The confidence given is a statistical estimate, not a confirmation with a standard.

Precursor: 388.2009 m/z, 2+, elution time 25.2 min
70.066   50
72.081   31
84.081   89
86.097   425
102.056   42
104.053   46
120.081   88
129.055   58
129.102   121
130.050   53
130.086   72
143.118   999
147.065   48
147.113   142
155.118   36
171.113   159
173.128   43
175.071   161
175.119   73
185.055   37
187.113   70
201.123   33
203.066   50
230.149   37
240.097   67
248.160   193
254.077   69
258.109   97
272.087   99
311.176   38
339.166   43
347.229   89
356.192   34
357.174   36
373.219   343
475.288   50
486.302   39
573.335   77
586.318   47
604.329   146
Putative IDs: {"DSSLPTR": 0.95}
Modified residues: none; Molecular formula: C31H54N10O13; Theoretical neutral mass: 774.3872 Da; Error: +0.1 ppm; Matched intensity: 31%; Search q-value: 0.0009; Protein: Protein PRRC2C (Prrc2c, Q3TLH4); Location: 1135-1141; Protein's organism: Mus musculus; Observed mass: 774.387 Da; Order not shown by the fragments: D1-S2, P5-T6
Identified fragments: [(70.066, "imm(P)"), (86.097, "imm(L/I)"), (175.071, "a2"), (175.119, "y1"), (185.055, "b2-H2O"), (203.066, "b2"), (272.087, "b3-H2O"), (356.192, "y3-NH3"), (373.219, "y3"), (486.302, "y4"), (573.335, "y5")]

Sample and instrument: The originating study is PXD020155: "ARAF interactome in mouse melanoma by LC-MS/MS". Source species: Mus musculus. Recorded for this sample: strain: NRAS-mutated mouse melanoma cells; material: cultured melanoma cells; medium: HAM F-12 with 10% fetal bovine serum; extract: anti-ARAF immunoprecipitation, on-bead tryptic digest. Proteins were proteolysed with trypsin. The measurements used Q Exactive HF-X as the mass spectrometer and HCD for fragmentation.